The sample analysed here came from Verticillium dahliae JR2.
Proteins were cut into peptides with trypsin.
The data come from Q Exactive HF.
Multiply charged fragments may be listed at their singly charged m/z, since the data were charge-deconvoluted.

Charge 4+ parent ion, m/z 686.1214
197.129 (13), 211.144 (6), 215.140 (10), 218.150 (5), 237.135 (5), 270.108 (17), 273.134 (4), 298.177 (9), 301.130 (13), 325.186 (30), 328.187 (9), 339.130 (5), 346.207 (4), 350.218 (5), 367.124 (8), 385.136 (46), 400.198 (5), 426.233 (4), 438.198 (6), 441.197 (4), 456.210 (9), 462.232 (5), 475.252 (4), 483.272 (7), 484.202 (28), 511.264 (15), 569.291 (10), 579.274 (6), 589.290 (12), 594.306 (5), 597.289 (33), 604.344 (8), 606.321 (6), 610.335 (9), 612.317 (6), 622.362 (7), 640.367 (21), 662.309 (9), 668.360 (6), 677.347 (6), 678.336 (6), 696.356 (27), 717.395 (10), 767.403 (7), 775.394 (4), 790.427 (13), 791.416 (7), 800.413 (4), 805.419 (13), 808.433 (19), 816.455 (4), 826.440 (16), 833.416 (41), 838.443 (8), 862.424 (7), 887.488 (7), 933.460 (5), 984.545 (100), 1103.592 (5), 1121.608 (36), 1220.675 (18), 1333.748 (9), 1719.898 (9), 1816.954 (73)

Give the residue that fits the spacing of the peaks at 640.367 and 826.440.
Spacing 186.073 -> tryptophan (W), residue mass 186.079.

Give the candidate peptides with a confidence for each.
ITTPINWVPGDDVIVHPAVKNEQAK
Chance of being right: 0.99
Competing matches: none

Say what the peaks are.
218.150: y2+, 346.207: y3+, 475.252: y4+, 589.290: y5+, 717.395: y6+, 816.455: y7+, 887.488: y8+, 984.545: y9+, 1121.608: y10+, 1220.675: y11+, 1333.748: y12+, 1719.898: y16+, 1816.954: y17+, 606.321: y17+++, 215.140: b2+, 640.367: b6+, 826.440: b7+, 1103.592: y10-H2O+, 197.129: b2-H2O+, 298.177: b3-H2O+, 622.362: b6-H2O+, 808.433: b7-H2O+, 211.144: internal-PI, 237.135: internal-VH, 270.108: internal-PGD, 273.134: internal-NW-CO, 301.130: internal-NW, 325.186: internal-PIN, 328.187: internal-DVI, 350.218: internal-IVH, 385.136: internal-PGDD, 400.198: internal-NWV, 426.233: internal-TPIN, 484.202: internal-PGDDV, 511.264: internal-PINW, 597.289: internal-PGDDVI, 610.335: internal-PINWV

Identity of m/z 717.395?
The signal at m/z 717.395 is annotated y6+: the last 6 residues (KNEQAK), charge 1+.

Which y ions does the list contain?
y2, y3, y4, y5, y6, y7, y8, y9, y10, y11, y12, y16 and y17.